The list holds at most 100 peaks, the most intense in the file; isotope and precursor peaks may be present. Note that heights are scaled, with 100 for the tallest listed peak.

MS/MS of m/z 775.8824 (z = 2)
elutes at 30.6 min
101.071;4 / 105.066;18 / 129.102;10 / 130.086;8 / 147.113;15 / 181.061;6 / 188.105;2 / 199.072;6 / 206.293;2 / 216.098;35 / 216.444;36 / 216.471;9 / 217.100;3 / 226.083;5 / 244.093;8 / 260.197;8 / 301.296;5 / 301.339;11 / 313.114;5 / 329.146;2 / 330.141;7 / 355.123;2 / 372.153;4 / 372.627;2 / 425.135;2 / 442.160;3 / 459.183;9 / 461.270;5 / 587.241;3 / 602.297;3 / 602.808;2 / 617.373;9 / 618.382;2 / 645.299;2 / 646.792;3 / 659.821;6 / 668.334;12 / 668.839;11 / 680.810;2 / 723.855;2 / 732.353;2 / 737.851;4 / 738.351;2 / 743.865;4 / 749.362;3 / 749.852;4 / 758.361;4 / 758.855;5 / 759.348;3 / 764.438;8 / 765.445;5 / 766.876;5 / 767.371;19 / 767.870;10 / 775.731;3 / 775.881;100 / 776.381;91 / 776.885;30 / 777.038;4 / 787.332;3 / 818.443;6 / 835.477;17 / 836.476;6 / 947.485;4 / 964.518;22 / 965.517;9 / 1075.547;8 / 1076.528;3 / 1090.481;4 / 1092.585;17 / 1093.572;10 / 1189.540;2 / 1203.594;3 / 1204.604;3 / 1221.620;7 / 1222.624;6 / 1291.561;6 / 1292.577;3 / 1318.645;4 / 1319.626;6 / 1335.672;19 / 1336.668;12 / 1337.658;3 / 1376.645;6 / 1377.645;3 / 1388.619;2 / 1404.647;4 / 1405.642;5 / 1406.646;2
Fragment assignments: 147.113: y1 +K | 260.197: y2 +L | 461.270: y4 +SN | 617.373: y5 +R | 764.438: y6 +F | 835.477: y7 +A | 964.518: y8 +E | 1092.585: y9 +Q | 1221.620: y10 +E | 1335.672: y11 +N | 668.334: y11^2+ | 216.098: b2 +SQ | 330.141: b3 +N | 459.183: b4 +E | 587.241: b5 +Q | 1090.481: b9 | 1291.561: b11 +SN | 1404.647: b12 +L | 129.102: y1-H2O | 130.086: y1-NH3 | 818.443: y7-NH3 | 947.485: y8-NH3 | 1075.547: y9-NH3 | 1203.594: y10-H2O | 1204.604: y10-NH3 | 602.808: y10-NH3^2+ | 1318.645: y11-NH3 | 659.821: y11-NH3^2+ | 723.855: y12-NH3^2+ | 199.072: b2-NH3 | 313.114: b3-NH3 | 442.160: b4-NH3 | 188.105: a2 | 1376.645: a12 | 766.876: precursor-H2O^2+ | 767.371: precursor-NH3^2+ | 775.881: precursor^2+ | 226.083: internal NE-H2O | 244.093: internal NE | 329.146: internal QEA | 372.153: internal QNE | 101.071: imm(Q) | 217.100: b2 13C | 618.382: y5 13C | 668.839: y11^2+ 13C | 765.445: y6 13C | 767.870: precursor-NH3^2+ 13C | 776.381: precursor^2+ 13C | 776.885: precursor^2+ 13C2 | 836.476: y7 13C | 965.517: y8 13C | 1222.624: y10 13C | 1336.668: y11 13C | 1377.645: a12 13C | 1405.642: b12 13C | 1406.646: b12 13C2
Suggested sequence: SQNEQEAFRSNLK
Confidence: high, 99%
Alternative assignments: n/a
Modified residues: none | Elemental formula: C64H103N21O24 | Mass error: +1.1 ppm | Intensity explained: 78% | Backbone bonds with an ion: 10 of 12 | Precursor neutral mass: 1549.750 Da | Order not shown by the fragments: S1-Q2, S10-N11

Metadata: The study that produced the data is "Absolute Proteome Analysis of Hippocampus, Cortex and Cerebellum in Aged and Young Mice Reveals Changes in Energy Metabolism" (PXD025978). Source species: Mus musculus. Protease: trypsin. Instrument: Q Exactive HF; fragmentation: HCD.